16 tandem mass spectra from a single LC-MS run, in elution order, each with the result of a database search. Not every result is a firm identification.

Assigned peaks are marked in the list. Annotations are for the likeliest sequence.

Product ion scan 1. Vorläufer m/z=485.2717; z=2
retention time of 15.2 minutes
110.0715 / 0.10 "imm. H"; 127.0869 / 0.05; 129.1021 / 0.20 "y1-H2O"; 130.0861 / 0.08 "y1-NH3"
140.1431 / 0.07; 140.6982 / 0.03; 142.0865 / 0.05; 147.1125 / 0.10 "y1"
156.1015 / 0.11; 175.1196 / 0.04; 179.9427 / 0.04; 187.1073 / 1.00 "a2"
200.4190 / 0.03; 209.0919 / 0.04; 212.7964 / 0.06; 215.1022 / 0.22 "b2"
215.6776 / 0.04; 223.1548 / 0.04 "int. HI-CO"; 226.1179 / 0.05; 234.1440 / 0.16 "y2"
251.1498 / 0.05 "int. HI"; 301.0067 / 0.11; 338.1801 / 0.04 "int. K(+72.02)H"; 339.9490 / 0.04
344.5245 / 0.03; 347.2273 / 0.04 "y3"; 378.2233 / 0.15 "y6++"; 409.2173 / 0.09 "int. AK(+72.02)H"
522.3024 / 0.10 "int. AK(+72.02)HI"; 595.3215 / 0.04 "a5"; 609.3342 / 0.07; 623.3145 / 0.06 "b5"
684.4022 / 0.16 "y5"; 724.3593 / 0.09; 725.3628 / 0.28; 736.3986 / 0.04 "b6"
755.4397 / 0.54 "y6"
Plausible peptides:
1. DVAK(+72.02)HISK, 90%
Modifications: lactylation on K4; Formula: C42H72N12O14; Calculated monoisotopic mass: 968.5291 Da; Error: -0.3 ppm; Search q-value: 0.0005; Precursor neutral mass: 968.529 Da; Order not shown by the fragments: D1-V2, K4-H5

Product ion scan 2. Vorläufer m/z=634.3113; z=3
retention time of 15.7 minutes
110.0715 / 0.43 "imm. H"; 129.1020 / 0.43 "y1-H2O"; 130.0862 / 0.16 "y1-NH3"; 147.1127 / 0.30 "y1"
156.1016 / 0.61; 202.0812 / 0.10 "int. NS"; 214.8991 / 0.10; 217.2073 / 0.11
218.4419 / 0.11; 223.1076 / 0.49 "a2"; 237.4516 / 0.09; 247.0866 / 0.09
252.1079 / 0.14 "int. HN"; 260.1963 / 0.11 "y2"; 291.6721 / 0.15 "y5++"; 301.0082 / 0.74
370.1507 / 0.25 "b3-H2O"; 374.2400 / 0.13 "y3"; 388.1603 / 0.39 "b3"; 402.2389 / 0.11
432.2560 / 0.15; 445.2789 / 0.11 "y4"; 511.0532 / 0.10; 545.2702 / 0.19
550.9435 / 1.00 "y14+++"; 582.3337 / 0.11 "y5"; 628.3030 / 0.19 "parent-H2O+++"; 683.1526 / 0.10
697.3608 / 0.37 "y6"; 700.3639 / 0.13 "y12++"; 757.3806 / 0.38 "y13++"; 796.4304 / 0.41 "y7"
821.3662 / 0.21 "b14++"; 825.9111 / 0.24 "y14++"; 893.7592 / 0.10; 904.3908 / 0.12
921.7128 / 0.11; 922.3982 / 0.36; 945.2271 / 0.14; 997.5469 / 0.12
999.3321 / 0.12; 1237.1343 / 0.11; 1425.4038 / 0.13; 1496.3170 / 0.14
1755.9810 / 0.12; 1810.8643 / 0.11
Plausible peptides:
1. SYHNSSQTK(+72.02)VDHANLK, 85%
2. none of these, 15%
Modifications: lactylation on K9; Formula: C80H125N25O29; Calculated monoisotopic mass: 1899.9075 Da; Error: +2.4 ppm; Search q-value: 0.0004; Precursor neutral mass: 1899.912 Da; Order not shown by the fragments: S1-Y2, S5-K9

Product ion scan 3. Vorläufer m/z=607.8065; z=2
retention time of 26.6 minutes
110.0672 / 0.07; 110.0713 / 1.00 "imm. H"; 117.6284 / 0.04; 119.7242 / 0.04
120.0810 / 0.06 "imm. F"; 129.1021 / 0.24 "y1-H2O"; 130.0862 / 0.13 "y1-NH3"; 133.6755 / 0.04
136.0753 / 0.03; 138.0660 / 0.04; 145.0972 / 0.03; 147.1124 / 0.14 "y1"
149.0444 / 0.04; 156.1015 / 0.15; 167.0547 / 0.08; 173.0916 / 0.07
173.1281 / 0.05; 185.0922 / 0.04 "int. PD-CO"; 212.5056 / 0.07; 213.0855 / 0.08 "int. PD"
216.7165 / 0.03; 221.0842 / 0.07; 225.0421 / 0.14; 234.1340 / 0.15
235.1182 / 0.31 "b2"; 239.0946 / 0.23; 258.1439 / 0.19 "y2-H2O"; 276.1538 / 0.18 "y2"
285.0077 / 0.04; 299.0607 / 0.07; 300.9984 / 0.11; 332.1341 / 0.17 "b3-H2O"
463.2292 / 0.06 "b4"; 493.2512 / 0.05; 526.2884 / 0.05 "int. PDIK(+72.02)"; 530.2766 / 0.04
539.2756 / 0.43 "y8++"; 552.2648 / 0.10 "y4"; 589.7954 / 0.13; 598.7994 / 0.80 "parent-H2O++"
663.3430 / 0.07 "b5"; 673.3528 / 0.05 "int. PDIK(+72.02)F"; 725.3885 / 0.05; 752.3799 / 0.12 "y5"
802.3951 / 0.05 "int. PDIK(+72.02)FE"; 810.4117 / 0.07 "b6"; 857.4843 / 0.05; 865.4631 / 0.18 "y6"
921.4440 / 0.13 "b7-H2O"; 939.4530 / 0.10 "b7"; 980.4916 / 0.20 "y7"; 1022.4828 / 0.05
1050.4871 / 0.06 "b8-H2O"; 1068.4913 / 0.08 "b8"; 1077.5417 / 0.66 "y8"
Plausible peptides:
1. HPDIK(+72.02)FEEK, 90%
Modifications: lactylation on K5; Formula: C55H83N13O18; Calculated monoisotopic mass: 1213.5979 Da; Error: +0.4 ppm; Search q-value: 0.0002; Precursor neutral mass: 1213.598 Da; Order not shown by the fragments: none

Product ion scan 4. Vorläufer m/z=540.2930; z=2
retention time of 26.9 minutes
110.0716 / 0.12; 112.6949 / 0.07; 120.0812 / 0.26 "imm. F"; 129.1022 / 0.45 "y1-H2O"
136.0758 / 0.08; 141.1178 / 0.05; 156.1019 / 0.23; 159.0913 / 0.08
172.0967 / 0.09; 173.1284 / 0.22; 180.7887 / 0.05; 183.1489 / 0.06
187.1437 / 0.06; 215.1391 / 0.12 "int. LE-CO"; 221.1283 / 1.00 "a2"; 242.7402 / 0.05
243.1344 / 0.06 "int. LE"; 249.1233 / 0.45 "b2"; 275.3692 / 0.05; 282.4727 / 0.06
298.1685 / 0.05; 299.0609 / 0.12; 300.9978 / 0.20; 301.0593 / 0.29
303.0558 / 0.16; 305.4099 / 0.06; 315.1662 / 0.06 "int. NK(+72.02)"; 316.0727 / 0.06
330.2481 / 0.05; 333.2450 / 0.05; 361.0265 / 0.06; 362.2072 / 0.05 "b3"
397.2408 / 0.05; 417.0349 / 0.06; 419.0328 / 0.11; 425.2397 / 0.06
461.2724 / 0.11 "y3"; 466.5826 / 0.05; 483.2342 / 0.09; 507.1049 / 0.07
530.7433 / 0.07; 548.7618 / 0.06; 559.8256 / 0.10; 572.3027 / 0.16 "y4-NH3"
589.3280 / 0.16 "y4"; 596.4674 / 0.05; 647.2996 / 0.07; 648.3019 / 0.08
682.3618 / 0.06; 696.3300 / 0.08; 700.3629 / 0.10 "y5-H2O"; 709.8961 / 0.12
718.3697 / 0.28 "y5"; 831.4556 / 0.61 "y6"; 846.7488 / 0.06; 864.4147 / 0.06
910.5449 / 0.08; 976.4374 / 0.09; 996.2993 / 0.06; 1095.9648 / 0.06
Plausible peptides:
1. TFLEQNK(+72.02)K, 85%
2. none of these, 15%
Modifications: lactylation on K7; Formula: C48H78N12O16; Calculated monoisotopic mass: 1078.5659 Da; Error: +5.2 ppm; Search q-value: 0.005; Precursor neutral mass: 1078.571 Da; Order not shown by the fragments: T1-F2, N6-K8

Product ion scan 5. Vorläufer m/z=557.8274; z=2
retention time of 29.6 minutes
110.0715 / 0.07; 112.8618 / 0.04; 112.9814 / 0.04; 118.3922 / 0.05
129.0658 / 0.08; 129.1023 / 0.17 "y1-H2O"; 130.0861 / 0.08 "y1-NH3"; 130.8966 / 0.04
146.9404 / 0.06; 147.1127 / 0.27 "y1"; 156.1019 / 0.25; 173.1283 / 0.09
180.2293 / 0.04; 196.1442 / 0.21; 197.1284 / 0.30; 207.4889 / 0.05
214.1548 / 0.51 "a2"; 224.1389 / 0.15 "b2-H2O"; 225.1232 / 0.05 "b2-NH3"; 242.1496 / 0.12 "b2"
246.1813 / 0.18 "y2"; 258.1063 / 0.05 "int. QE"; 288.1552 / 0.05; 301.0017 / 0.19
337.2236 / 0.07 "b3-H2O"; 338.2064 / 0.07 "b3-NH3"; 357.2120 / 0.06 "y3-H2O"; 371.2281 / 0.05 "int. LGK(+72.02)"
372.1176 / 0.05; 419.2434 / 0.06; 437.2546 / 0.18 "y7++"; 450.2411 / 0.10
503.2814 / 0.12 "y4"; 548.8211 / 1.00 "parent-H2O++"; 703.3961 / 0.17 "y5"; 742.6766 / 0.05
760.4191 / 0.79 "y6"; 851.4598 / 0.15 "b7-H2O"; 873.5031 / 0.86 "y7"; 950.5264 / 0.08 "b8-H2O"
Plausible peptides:
1. QILGK(+72.02)QEVK, 90%
Modifications: lactylation on K5; Formula: C49H87N13O16; Calculated monoisotopic mass: 1113.6394 Da; Error: +0.8 ppm; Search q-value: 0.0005; Precursor neutral mass: 1113.640 Da; Order not shown by the fragments: Q1-I2, Q6-E7

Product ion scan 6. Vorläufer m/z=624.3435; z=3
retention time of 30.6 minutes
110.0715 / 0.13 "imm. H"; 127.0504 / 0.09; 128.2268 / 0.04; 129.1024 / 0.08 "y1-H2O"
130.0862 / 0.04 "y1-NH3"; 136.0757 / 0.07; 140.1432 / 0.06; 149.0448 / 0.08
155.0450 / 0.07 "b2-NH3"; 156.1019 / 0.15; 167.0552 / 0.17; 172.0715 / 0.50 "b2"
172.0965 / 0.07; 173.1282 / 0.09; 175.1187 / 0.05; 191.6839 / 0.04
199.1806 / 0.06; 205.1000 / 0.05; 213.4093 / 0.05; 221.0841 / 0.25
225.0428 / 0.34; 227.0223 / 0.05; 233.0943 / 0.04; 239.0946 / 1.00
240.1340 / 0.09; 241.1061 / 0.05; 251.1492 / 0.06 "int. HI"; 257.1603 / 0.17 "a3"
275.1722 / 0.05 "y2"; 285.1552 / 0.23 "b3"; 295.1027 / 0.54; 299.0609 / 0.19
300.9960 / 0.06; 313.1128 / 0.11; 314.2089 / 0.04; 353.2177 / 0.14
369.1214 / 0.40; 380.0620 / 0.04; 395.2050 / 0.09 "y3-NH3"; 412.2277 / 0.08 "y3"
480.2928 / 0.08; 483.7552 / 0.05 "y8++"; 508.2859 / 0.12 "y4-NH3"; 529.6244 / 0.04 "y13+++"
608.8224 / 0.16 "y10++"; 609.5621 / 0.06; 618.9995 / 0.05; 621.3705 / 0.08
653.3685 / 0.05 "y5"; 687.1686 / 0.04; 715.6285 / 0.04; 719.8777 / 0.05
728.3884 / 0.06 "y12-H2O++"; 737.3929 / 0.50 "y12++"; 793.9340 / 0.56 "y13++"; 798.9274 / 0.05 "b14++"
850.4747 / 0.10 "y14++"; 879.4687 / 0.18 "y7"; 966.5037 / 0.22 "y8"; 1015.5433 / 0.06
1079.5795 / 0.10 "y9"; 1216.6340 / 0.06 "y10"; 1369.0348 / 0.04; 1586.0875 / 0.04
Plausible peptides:
1. GNIIGK(+72.02)HISPEQLHQK, 90%
Modifications: lactylation on K6; Formula: C82H135N25O25; Calculated monoisotopic mass: 1870.0061 Da; Error: +1.4 ppm; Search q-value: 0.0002; Precursor neutral mass: 1870.009 Da; Order not shown by the fragments: G1-N2, G5-K6, P10-E11, Q12-L13, Q15-K16

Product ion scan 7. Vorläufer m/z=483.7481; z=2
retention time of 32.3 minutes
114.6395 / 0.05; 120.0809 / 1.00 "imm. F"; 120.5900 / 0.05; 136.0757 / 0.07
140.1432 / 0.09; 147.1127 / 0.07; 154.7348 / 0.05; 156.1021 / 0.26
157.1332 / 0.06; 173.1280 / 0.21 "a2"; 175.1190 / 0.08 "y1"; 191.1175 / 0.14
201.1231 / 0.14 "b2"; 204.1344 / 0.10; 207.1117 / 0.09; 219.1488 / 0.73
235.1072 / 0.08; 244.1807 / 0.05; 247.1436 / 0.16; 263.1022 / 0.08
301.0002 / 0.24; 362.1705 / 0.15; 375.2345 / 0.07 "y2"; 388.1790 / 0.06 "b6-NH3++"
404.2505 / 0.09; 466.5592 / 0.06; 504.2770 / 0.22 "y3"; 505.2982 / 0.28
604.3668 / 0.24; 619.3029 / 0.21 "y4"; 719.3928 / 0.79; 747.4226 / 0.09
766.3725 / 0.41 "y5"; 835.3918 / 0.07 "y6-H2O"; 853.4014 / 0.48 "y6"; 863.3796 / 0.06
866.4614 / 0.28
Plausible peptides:
1. LSFDEK(+72.02)R, 90%
Modifications: lactylation on K6; Formula: C42H67N11O15; Calculated monoisotopic mass: 965.4818 Da; Error: -0.2 ppm; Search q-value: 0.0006; Precursor neutral mass: 965.482 Da; Order not shown by the fragments: none

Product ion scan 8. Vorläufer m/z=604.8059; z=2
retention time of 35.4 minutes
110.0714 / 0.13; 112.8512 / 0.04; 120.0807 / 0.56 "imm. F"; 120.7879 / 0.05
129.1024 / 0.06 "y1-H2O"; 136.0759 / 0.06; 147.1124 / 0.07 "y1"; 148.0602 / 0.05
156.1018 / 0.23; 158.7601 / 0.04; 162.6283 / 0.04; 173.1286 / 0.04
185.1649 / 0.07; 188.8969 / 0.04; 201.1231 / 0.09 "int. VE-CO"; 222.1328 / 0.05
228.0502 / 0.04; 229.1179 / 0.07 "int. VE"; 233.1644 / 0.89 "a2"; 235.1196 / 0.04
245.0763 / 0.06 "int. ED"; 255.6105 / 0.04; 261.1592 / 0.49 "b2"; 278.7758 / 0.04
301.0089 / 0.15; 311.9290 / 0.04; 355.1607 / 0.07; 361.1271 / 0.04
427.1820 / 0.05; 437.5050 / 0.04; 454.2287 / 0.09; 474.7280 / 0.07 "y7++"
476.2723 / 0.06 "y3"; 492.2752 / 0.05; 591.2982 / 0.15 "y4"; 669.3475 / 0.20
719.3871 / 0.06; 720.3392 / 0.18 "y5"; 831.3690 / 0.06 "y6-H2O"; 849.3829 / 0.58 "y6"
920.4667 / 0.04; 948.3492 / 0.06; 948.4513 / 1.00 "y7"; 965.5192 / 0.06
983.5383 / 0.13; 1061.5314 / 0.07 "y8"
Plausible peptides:
1. FLVEEDK(+72.02)EK, 90%
Modifications: lactylation on K7; Formula: C54H85N11O20; Calculated monoisotopic mass: 1207.5972 Da; Error: +0.0 ppm; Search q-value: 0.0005; Precursor neutral mass: 1207.597 Da; Order not shown by the fragments: K7-E8

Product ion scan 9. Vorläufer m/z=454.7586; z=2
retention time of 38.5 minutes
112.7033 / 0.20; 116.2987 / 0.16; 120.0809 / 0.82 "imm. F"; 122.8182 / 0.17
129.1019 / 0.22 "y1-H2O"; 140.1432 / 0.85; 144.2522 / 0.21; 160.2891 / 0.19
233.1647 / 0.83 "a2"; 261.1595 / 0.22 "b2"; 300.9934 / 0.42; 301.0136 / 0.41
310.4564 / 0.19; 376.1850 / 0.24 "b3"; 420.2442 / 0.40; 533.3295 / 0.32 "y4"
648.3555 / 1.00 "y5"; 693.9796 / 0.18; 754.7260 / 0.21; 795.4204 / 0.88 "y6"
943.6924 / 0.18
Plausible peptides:
1. LFDVSK(+72.02)K, 85%
2. none of these, 15%
Modifications: lactylation on K6; Formula: C42H69N9O13; Calculated monoisotopic mass: 907.5015 Da; Error: +1.3 ppm; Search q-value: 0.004; Precursor neutral mass: 907.503 Da; Order not shown by the fragments: V4-K7

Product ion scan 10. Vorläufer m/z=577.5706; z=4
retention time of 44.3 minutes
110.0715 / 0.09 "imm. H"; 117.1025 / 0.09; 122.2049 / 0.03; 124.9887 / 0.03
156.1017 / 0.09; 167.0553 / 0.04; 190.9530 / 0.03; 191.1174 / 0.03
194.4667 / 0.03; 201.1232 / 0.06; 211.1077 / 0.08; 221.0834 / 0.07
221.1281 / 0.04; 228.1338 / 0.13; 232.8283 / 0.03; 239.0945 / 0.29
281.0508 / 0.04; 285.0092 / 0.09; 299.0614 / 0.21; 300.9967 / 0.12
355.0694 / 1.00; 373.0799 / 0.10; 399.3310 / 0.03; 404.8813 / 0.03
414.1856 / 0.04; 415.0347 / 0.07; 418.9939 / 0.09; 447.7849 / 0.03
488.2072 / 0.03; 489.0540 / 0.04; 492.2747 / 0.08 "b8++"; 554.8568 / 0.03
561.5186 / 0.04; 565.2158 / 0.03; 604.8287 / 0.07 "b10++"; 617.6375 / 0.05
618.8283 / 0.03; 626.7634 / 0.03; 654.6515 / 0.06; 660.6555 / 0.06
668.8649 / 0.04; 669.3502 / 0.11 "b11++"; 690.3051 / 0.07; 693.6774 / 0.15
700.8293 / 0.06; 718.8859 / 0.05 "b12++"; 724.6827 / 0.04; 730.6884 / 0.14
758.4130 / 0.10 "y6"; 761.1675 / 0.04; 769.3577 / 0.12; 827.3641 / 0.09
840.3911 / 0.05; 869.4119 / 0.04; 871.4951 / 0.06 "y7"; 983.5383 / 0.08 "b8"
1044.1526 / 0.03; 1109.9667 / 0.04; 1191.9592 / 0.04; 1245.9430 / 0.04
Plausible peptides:
1. HPIK(+72.02)HQGLPQEVLNENLLR, 35%
2. none of these, 65%
Precursor neutral mass: 2306.253 Da

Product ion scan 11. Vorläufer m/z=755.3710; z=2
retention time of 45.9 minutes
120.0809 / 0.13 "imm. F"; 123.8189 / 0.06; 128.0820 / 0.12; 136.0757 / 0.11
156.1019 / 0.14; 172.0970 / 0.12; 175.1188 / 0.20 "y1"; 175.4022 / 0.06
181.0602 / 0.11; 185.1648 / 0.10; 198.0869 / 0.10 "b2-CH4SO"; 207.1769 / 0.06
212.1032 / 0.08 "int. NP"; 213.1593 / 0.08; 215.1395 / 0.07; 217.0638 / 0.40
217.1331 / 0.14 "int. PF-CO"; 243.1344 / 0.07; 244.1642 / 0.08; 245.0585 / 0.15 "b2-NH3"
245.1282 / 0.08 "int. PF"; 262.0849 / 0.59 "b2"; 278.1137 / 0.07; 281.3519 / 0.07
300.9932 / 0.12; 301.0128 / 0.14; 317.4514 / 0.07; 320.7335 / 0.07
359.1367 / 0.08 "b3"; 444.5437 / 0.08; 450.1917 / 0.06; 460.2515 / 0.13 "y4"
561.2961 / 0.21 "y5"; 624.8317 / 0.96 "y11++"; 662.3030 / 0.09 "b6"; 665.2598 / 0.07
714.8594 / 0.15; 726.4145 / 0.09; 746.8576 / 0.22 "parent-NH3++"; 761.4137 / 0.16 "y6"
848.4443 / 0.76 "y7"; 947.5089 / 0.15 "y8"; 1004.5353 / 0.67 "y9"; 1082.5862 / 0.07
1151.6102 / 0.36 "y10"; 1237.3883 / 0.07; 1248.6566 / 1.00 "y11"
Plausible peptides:
1. M(+15.99)NPFGVSK(+72.02)TGLDR, 90%
Modifications: oxidation on M1 and lactylation on K8; Formula: C64H104N18O22S; Calculated monoisotopic mass: 1508.7293 Da; Error: -1.2 ppm; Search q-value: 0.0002; Precursor neutral mass: 1508.727 Da; Order not shown by the fragments: M1-N2, G10-D12

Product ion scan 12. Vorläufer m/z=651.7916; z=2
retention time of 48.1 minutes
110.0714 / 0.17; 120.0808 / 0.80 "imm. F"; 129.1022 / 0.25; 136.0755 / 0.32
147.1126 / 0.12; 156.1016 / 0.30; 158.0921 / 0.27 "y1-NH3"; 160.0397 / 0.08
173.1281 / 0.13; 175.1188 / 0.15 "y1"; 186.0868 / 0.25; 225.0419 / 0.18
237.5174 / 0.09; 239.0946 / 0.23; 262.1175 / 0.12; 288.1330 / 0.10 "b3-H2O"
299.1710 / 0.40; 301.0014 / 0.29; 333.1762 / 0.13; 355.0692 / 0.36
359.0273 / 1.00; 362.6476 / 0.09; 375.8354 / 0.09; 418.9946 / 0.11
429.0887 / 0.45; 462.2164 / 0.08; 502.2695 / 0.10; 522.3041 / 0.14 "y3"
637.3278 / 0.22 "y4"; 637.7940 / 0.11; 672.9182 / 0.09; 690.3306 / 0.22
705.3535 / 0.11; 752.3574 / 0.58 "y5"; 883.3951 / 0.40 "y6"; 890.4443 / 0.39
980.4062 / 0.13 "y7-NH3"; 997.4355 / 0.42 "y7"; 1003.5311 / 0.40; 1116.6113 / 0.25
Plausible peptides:
1. GTFNMDDFK(+72.02)R, 75%
2. none of these, 25%
Precursor neutral mass: 1301.569 Da

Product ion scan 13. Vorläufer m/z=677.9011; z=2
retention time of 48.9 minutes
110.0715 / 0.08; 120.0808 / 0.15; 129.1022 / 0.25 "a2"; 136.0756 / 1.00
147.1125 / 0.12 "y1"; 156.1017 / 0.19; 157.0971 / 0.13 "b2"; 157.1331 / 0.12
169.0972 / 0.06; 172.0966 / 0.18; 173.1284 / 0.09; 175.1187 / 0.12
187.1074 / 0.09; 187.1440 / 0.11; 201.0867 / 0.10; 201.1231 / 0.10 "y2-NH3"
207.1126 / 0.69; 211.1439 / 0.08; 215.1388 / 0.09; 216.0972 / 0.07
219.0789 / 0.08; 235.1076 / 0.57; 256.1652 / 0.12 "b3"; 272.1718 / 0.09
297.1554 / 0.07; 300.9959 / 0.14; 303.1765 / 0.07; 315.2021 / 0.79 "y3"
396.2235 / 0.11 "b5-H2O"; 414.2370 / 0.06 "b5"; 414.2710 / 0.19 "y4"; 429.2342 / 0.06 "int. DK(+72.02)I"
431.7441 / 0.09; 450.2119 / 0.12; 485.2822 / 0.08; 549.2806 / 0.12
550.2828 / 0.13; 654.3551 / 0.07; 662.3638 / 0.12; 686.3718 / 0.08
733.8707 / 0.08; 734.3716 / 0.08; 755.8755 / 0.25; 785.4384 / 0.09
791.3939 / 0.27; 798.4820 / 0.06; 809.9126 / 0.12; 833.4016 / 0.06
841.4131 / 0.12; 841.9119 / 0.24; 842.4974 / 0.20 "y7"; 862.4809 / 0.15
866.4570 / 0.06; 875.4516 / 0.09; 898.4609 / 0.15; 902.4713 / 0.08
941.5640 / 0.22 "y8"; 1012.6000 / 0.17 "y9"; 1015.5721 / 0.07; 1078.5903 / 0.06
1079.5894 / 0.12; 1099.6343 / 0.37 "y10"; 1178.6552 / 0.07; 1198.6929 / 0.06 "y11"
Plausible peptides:
1. GVVSAVDK(+72.02)IVPAK, 90%
Modifications: lactylation on K8; Formula: C61H107N15O19; Calculated monoisotopic mass: 1353.7868 Da; Error: +0.6 ppm; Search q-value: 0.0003; Precursor neutral mass: 1353.788 Da; Order not shown by the fragments: G1-V2, D7-I9, P11-A12

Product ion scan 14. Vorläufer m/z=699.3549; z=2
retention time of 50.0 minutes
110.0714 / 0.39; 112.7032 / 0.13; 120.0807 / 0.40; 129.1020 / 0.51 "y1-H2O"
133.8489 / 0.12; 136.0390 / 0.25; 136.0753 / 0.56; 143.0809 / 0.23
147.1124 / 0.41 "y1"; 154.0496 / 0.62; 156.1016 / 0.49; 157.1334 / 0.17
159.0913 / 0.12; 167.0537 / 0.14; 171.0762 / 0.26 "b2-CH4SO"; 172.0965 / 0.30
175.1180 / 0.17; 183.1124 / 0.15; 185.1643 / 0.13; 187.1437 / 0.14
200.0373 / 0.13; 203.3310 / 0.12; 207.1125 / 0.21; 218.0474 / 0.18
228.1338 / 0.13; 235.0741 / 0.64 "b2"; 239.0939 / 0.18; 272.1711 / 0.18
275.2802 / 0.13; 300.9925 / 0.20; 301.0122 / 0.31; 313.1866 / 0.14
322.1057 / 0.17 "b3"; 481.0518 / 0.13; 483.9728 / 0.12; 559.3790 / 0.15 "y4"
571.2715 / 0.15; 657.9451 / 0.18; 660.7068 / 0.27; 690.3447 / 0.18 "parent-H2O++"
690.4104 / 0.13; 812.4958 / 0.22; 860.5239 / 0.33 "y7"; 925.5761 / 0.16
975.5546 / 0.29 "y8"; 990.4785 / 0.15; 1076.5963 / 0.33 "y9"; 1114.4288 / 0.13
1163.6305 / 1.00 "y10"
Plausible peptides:
1. SM(+15.99)STDGLMK(+72.02)LVK, 90%
Modifications: oxidation on M2 and lactylation on K9; Formula: C58H104N14O21S2; Calculated monoisotopic mass: 1396.6942 Da; Error: +0.8 ppm; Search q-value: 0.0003; Precursor neutral mass: 1396.695 Da; Order not shown by the fragments: S1-M2, G6-M8, K9-V11

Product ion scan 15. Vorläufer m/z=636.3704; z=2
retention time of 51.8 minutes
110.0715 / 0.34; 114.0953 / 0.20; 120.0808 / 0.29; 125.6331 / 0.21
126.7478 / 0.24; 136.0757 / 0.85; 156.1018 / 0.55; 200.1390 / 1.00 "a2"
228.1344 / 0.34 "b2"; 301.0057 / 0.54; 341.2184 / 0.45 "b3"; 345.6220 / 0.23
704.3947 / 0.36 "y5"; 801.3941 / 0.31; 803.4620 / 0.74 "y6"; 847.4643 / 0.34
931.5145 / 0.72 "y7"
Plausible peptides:
1. NLLQVDLTK(+72.02)R, 40%
2. none of these, 60%
Precursor neutral mass: 1270.726 Da

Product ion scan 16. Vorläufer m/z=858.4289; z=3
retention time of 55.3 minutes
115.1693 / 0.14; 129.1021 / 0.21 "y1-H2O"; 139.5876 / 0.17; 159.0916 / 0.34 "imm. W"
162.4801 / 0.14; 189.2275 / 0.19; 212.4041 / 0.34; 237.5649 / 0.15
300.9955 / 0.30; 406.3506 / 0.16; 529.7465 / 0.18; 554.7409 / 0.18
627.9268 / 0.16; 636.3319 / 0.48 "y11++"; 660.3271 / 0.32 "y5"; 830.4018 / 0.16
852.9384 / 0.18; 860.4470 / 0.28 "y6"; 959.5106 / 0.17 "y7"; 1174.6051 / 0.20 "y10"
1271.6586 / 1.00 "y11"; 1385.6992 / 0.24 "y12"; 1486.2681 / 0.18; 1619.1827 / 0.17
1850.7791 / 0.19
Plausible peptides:
1. NAQQFAASWAINPSGAVK(+72.02)EQQQK, 40%
2. none of these, 60%
Precursor neutral mass: 2572.265 Da

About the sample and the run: In terms of species, the sample is from Frankliniella sp. BIOUG14947-G11. Experimental condition: material: whole insect; extract: anti-lactyllysine immunoaffinity enrichment. Digestion enzyme: trypsin. Spectra were acquired by HCD fragmentation; the instrument was Q Exactive HF.